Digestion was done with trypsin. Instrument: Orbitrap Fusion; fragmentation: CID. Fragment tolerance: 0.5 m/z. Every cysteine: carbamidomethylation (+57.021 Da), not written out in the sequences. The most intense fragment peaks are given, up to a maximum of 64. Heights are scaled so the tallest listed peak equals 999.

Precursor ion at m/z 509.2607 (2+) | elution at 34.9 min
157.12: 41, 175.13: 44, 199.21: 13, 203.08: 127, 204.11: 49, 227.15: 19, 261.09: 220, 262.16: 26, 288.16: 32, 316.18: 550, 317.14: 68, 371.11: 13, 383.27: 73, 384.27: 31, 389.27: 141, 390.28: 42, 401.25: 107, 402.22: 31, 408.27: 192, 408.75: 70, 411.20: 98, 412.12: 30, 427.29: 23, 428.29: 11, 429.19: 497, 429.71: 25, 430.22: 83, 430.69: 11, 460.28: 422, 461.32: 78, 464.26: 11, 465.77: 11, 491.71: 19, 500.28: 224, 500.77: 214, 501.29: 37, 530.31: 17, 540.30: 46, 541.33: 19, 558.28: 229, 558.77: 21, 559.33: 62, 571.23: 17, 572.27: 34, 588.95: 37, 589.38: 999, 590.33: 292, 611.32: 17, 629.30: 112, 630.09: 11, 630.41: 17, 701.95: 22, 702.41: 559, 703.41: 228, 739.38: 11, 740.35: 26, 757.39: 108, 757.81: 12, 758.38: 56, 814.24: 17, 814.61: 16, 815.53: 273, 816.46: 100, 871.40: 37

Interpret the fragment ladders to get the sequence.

The precursor's neutral mass is 1016.507 Da, given m/z 509.2607 and charge 2+.

y series, read from the C-terminus, beginning at water plus a proton (19.018):
y2 204.11: +185.09 = possibly A + N, or G + K/Q (order not shown)
y3 261.09: +56.98 = G
y4 389.27: +128.18 = K/Q
y5 460.28: +71.01 = A
y6 589.38: +129.10 = E
y7 702.41: +113.03 = L/I
y8 815.53: +113.12 = L/I
Between the last y ion and the whole peptide (MH+): 201.98 = possibly A + M, or D + S, or T + T (order not shown)

b ions read from the N-terminal end; the starting point is a proton (1.007):
b2 203.08: +202.07 = possibly A + M, or D + S, or T + T (order not shown)
b3 316.18: +113.10 = L/I
b4 429.19: +113.01 = L/I
b5 558.28: +129.09 = E
b6 629.30: +71.02 = A
b7 757.39: +128.09 = K/Q
b(n) 871.40: +114.01 = perhaps N, or G + G
Interval from the last b ion to the full peptide (MH+ less H2O): 128.10 = K/Q

Across the two ladders, b 871.40 to the complement of y 204.11: 56.99 = G

Together the steps give [202.07 Da]LLEA(K/Q)GG(K/Q), with each open stretch written as its mass. Leu and Ile weigh the same, so both are written L.

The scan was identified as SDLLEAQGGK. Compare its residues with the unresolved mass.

202.07: SD, 202.059 by calculation
Calculated mass 1016.514 Da; observed 1016.507 Da.

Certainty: 99%
Labelled peaks:
175.13: a2
203.08: b2
204.11: y2
261.09: y3
288.16: a3
316.18: b3
389.27: y4
390.28: y4 13C
401.25: a4
408.27: y8(2+)
411.20: b4-H2O
412.12: b4-H2O 13C
429.19: b4
460.28: y5
461.32: y5 13C
500.28: parent-H2O(2+)
540.30: b5-H2O
541.33: b5-H2O 13C
558.28: b5
572.27: y6-NH3
589.38: y6
590.33: y6 13C
629.30: b6
702.41: y7
703.41: y7 13C
740.35: b7-NH3
757.39: b7
815.53: y8
816.46: y8 13C
871.40: b9